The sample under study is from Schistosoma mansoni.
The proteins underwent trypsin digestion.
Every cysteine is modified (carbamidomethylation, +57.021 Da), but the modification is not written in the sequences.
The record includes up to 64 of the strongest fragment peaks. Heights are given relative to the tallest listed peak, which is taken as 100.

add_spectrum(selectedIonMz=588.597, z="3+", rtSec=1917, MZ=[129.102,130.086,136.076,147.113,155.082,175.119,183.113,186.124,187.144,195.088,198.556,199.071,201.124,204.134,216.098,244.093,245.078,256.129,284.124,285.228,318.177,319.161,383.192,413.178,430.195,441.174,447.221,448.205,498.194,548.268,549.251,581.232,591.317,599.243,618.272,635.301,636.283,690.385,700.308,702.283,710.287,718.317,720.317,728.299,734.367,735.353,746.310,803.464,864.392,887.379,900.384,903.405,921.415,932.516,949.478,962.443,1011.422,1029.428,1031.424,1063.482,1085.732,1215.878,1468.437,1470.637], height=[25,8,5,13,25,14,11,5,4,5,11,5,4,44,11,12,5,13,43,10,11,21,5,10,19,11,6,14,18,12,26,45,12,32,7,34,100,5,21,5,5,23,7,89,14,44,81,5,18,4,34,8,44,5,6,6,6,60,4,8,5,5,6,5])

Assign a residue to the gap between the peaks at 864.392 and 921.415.
Difference 57.023, in line with glycine (G) (residue mass 57.021).

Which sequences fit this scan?
DSTHGTFPGEVSTEN(+0.98)GK, 99%

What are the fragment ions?
y1-H2O: 129.102
y1-NH3: 130.086
y1: 147.113
internal-PG: 155.082
y2-H2O: 186.124
internal-HG: 195.088
y2: 204.134
internal-EN(+0.98): 245.078
internal-PGE: 284.124
y3: 319.161
internal-PGEV: 383.192
b8-H2O++: 413.178
y4-H2O: 430.195
b4: 441.174
y4: 448.205
b5: 498.194
y5: 549.251
b6-H2O: 581.232
b6: 599.243
y6-H2O: 618.272
y6: 636.283
a7: 718.317
b7-H2O: 728.299
y7: 735.353
b7: 746.310
y8: 864.392
b9: 900.384
y9-H2O: 903.405
y9: 921.415
b10-H2O: 1011.422
b10: 1029.428

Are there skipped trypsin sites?
Zero.